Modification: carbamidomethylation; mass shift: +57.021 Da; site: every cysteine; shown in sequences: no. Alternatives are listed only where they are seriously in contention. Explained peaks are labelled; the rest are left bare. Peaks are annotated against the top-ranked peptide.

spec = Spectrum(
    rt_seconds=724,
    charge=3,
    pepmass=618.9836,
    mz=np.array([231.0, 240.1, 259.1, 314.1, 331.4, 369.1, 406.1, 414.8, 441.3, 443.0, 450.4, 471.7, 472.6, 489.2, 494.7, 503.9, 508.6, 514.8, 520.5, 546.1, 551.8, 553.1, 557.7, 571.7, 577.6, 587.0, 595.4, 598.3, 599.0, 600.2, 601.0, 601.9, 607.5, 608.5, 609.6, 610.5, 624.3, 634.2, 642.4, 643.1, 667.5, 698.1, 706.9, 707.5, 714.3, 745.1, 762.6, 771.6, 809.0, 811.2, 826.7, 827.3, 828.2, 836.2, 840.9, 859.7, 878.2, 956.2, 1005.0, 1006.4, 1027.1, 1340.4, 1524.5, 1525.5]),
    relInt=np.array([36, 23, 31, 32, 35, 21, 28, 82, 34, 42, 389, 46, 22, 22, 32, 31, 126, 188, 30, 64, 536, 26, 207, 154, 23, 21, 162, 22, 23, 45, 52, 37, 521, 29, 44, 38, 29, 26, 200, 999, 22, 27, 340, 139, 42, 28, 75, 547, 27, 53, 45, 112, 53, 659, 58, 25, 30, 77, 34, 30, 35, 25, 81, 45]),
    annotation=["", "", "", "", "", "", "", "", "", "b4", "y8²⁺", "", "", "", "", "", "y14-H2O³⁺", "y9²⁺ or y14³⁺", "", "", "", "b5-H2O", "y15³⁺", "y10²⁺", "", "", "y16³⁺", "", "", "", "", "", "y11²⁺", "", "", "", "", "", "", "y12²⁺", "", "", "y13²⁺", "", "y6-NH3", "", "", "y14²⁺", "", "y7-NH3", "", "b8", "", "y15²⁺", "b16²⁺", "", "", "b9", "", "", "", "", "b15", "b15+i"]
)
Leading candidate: ALEEKAANEAPAAEERR
Match confidence: high
Alternative assignments: nothing close
Modified residues: none | Formula: C76H127N25O29 | Error: +3.1 ppm | Bonds covered: 11 of 16 | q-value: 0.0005 | Protein match: SSU ribosomal protein S1P (C8U37_10772, A0A2T5ILJ9) | Protein positions: 366-382 | Precursor neutral mass: 1853.929 Da | Order not shown by the fragments: A10-E15

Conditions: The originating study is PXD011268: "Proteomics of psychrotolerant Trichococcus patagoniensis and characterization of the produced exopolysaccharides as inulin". The specimen is from Trichococcus patagoniensis. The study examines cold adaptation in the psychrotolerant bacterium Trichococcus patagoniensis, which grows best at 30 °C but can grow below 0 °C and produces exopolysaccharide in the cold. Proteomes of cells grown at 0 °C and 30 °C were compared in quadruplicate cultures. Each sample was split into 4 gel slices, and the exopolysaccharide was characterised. Conditions of this sample: strain: DSM 18806T; material: cells; treatment: growth at 30 °C; extract: French press lysate, in-gel tryptic digest; fraction: gel slice b. Digestion: trypsin. Tandem mass spectra were obtained on LTQ Orbitrap by means of CID fragmentation. Fragment masses are of low resolution, good to about 0.5 m/z.